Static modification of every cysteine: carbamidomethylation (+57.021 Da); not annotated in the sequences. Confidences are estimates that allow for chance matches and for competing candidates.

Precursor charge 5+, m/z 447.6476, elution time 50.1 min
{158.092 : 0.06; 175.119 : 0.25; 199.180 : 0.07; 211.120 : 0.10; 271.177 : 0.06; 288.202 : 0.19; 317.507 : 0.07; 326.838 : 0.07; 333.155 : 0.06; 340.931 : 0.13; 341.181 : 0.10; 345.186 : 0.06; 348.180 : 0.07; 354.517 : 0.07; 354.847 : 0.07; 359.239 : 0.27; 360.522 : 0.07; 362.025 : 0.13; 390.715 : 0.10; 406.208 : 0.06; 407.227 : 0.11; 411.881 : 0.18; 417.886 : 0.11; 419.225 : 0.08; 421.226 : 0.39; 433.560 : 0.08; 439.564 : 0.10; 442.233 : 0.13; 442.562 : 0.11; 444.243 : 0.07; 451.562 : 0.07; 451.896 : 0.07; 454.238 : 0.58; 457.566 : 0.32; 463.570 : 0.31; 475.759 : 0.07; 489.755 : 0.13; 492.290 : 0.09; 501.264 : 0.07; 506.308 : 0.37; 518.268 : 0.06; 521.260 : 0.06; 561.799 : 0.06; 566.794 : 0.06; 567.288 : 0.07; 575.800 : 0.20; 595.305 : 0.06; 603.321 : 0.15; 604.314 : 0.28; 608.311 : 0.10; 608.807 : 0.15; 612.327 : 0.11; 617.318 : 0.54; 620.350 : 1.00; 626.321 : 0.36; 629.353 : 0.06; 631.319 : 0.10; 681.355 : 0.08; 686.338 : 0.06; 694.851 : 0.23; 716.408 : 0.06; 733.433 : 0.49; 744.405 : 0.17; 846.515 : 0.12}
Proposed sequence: RRPVMSNHTATHILNFALR - 99%
Modifications: none
Elemental formula: C97H160N34O25S
Mass error: +0.1 ppm
Backbone bonds with an ion: 12 of 18
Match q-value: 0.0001
Protein match: Alanine--tRNA ligase, cytoplasmic (Aars1, Q8BGQ7)
Location: 598-616
Species: Mus musculus
Observed mass: 2233.202 Da
Order not fixed by the main ion series: R1-N7
Annotation:
175.119 y1
288.202 y2
359.239 y3
506.308 y4
620.350 y5
733.433 y6
846.515 y7
492.290 y8++
421.226 b7++
489.755 b8++
326.838 b8+++
360.522 b9+++
575.800 b10++
626.321 b11++
417.886 b11+++
694.851 b12++
463.570 b12+++
501.264 b13+++
158.092 y1-NH3
271.177 y2-NH3
603.321 y5-NH3
716.408 y6-NH3
566.794 b10-H2O++
567.288 b10-NH3++
617.318 b11-H2O++
686.338 b12-NH3++
444.243 prec-NH3^5
333.155 int. NFA

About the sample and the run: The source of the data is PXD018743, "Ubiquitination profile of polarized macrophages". Sample: Mus musculus. The sample: material: macrophages; treatment: lipopolysaccharide; extract: K-ε-GG ubiquitin remnant peptide enrichment. The peptides come from proteins digested with trypsin. MS instrument: Q Exactive | fragmentation: HCD.